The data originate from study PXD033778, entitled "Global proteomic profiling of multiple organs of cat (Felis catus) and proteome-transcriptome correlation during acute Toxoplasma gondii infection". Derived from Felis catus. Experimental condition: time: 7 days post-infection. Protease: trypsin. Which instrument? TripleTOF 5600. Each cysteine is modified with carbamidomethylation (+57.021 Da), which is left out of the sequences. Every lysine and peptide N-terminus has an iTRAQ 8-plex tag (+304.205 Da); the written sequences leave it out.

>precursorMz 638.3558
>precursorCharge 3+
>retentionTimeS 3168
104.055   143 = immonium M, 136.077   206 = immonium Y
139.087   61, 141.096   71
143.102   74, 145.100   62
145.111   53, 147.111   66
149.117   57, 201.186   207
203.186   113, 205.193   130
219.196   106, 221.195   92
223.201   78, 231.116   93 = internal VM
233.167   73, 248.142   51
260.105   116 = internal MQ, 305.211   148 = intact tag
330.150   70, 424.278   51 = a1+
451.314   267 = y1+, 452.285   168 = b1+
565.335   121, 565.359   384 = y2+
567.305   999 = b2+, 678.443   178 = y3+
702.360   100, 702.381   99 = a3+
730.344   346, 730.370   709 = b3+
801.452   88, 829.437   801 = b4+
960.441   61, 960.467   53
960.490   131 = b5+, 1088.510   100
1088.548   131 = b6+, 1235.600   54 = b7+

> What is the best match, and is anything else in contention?
- FDYVMQFLNK - fairly high, 90%

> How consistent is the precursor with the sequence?
Calc. m/z 638.3532, error +4.0 ppm.